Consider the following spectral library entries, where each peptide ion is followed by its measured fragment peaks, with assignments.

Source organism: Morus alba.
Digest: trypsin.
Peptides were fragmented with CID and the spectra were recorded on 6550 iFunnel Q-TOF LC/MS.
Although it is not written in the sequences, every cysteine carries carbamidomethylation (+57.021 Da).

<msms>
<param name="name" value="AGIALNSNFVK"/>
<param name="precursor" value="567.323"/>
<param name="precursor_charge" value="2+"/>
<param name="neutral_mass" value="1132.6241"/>
<mz>69.0681 70.0637 72.0794 74.0585 84.0812 85.0827 86.0954 101.0679 102.0523 120.0782 129.1022 130.0837 143.1163 147.1117 153.0672 157.1323 171.1106 185.1282 187.1415 197.1257 199.1785 202.0815 214.1526 215.1361 228.1343 242.1493 246.1811 285.1904 313.1859 316.1190 327.2403 331.1330 349.1459 355.2375 361.1838 381.2482 393.2468 398.2749 411.7253 426.2696 446.7466 461.2473 488.4088 503.2860 507.2907 523.2857 540.3137 545.3065 546.9370 550.7885 558.3074 558.7820 558.8090 594.3193 691.3423 708.3662 804.4208 821.4521 871.4136 875.4625 888.4552 892.4887 920.4346 988.5219</mz>
<y>21 19 46 18 23 18 999 18 20 23 18 19 72 203 21 84 26 102 43 29 42 41 71 30 17 322 78 92 258 19 18 17 33 21 19 50 34 109 29 129 64 19 21 76 42 26 17 20 17 17 36 29 49 111 21 431 35 409 25 46 32 341 31 21</y>
<label>"" "" "imm V" "" "imm K-NH3" "" "imm L/I" "" "" "imm F" "y1-H2O" "y1-NH3" "GI-CO internal" "y1" "" "IA-CO internal" "GI internal" "IA internal" "" "" "" "NS internal" "a3" "" "LN internal" "b3" "y2" "a4" "b4" "" "" "" "" "" "NFV internal" "" "y3" "a5" "" "b5" "y8^2" "" "" "y9^2" "y4" "b6-NH3" "b6" "" "" "" "precursor-H2O^2" "" "precursor-NH3^2" "y5" "y6-NH3" "y6" "y7-NH3" "y7" "b9-NH3" "y8-NH3" "b9" "y8" "" ""</label>
</msms>
Certainty: 99%

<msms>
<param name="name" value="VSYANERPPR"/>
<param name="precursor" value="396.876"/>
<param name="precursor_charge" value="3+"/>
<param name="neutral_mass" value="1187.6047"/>
<mz>55.0525 55.0542 57.0574 70.0649 72.0801 86.0940 101.0702 129.0665 136.0753 147.1151 159.1110 175.1158 187.1069 187.1439 199.0846 200.1339 215.1377 216.1372 217.1436 223.1061 226.1187 249.1565 251.1060 252.1047 258.1510 263.1620 266.1406 266.5123 272.1666 277.1534 300.1433 323.1347 327.6862 332.8576 334.8361 345.6973 347.8077 351.1021 356.0019 369.2280 378.7286 384.7045 385.6822 387.7100 391.2127 420.2226 420.2368 501.7606 502.3383 502.7524 515.2570 517.2674 536.2668 536.3400 545.2735 546.3124 548.3228 550.2555 575.3067 576.3093 577.3088 628.3383 690.3975 726.3668</mz>
<y>13 21 14 31 999 58 18 13 96 13 192 21 112 52 13 14 27 17 22 21 17 96 15 27 39 25 20 19 19 31 28 13 19 15 14 23 15 20 19 22 14 23 13 20 19 82 14 381 19 28 78 18 62 30 723 32 21 18 14 27 84 15 14 13</y>
<label>"" "" "" "imm P" "imm V" "" "" "" "imm Y" "" "a2" "y1" "b2" "" "" "" "" "" "" "" "" "" "" "" "" "y4^2" "" "" "y2" "" "" "" "y5^2" "" "" "" "" "" "" "y3" "" "y6^2" "" "" "" "y7^2" "" "y8^2" "" "" "" "" "y9-H2O^2" "" "y9^2" "" "" "" "" "" "" "" "" ""</label>
</msms>
Certainty: 99%

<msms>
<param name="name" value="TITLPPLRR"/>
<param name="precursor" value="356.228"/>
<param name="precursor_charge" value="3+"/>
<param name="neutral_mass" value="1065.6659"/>
<mz>74.0562 81.0682 84.0414 86.0949 101.0688 129.0620 129.1020 130.0858 131.0728 136.0753 143.1153 158.9933 187.1434 188.1442 205.9277 208.1416 211.1388 212.9365 215.1362 216.1338 232.9376 237.0044 237.8731 239.8468 247.9097 253.9118 263.8959 264.9364 265.9168 273.0313 281.9168 284.8495 286.2063 291.9471 310.2207 310.6953 314.2363 318.8568 319.7058 320.2032 321.8999 326.1367 337.8746 344.2154 347.1663 350.2222 350.8659 375.7549 376.2467 406.2274 414.2304 422.5200 426.7740 426.8635 429.8596 431.7639 460.7852 478.2514 478.2852 483.3105 498.3366 501.3491 541.3540 861.6740</mz>
<y>14 33 18 176 13 26 47 32 24 41 27 32 489 47 31 14 15 19 147 19 14 15 22 14 27 14 14 13 34 20 47 27 22 21 18 19 26 62 168 50 31 23 13 50 49 60 23 40 38 14 21 30 999 14 43 23 22 31 23 100 16 23 28 16</y>
<label>"" "" "" "imm L/I" "" "" "" "" "" "" "" "" "a2" "" "" "" "" "" "b2" "" "" "" "" "" "" "" "" "" "" "" "" "y7^3" "" "" "" "" "" "" "y5^2" "" "" "" "" "" "" "precursor-H2O^3" "" "" "y6^2" "" "" "" "y7^2" "" "" "" "" "" "" "y8^2" "" "" "y4" ""</label>
</msms>
Certainty: 95%